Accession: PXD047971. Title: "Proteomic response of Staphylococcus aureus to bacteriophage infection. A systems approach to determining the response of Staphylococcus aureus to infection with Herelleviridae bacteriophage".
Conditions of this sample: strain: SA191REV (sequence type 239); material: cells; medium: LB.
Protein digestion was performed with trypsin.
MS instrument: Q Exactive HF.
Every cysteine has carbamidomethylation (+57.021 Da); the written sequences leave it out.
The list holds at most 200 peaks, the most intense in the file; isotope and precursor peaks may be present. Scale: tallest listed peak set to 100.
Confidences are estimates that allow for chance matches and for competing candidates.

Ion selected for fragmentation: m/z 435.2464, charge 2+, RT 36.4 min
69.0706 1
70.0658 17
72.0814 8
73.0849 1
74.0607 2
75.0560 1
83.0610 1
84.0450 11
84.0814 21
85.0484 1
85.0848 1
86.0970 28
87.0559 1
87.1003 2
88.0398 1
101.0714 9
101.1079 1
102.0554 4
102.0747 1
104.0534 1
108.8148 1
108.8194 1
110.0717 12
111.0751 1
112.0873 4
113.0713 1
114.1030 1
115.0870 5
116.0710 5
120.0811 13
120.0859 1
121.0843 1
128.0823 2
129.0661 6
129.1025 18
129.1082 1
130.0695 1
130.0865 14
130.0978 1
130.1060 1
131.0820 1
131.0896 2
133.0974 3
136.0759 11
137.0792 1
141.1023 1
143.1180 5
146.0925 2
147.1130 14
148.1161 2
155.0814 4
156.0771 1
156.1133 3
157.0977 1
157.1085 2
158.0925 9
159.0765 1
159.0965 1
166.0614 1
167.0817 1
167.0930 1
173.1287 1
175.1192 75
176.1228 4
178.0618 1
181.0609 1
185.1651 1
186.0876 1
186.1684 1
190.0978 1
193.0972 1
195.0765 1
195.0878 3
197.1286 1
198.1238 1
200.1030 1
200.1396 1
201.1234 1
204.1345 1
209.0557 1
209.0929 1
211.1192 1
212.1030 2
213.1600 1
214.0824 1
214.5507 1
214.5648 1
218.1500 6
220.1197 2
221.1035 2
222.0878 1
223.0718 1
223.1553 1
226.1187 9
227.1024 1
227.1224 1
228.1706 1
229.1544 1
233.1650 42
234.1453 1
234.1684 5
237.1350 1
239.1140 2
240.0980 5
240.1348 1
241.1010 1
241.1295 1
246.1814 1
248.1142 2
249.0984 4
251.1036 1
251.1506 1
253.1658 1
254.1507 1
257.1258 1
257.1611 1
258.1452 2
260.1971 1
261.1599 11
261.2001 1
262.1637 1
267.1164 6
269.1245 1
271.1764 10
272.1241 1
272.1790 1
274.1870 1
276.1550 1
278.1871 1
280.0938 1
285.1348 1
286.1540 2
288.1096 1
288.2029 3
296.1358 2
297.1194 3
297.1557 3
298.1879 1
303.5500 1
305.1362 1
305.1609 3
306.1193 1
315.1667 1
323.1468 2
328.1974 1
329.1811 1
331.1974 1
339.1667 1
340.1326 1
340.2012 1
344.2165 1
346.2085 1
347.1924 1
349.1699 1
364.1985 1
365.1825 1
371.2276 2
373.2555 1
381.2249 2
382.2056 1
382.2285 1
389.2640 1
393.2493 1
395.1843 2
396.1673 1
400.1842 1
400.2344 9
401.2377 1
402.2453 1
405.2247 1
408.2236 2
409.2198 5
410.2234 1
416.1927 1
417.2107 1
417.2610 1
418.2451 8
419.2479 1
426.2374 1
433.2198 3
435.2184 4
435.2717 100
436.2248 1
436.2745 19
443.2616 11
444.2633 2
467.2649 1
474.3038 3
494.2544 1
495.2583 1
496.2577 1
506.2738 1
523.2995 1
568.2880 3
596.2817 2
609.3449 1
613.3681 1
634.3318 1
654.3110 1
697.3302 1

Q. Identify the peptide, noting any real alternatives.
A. {"QQGIPQAK": "98%"}

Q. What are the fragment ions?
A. [(70.0658, "imm. P"), (84.0450, "imm. Q-17"), (84.0814, "imm. K-17"), (85.0484, "imm. Q-17 isotope"), (85.0848, "imm. K-17 isotope"), (86.0970, "imm. L/I"), (87.1003, "imm. L/I isotope"), (101.0714, "a1"), (101.1079, "imm. K"), (102.0747, "a1 isotope"), (129.1025, "y1-18"), (130.0865, "y1-17"), (147.1130, "y1"), (148.1161, "y1 isotope"), (200.1396, "y2-18"), (201.1234, "y2-17"), (218.1500, "y2"), (239.1140, "b2-18"), (240.0980, "b2-17"), (241.1010, "b2-17 isotope"), (257.1258, "b2"), (286.1540, "a3"), (296.1358, "b3-18"), (297.1194, "b3-17"), (297.1557, "PQA internal"), (328.1974, "y3-18"), (329.1811, "y3-17"), (346.2085, "y3"), (409.2198, "b4-18"), (410.2234, "b4-18 isotope"), (426.2374, "precursor-18^2+"), (443.2616, "y4"), (444.2633, "y4 isotope"), (506.2738, "b5-18"), (613.3681, "y6"), (634.3318, "b6-18")]

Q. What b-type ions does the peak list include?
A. b2.

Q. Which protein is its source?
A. 5'-nucleotidase, lipoprotein e(P4) family (D7S40_06905, A0A641A9C1), residues 179 to 186; it is shared, with other genes numbering 7.

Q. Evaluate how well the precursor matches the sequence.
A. Using the theoretical m/z of 435.2456, one obtains an error of +1.8 ppm.

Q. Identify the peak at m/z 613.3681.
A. Ion: y6. m/z: 613.3681. Corresponds to the last 6 residues (GIPQAK), charge 1+.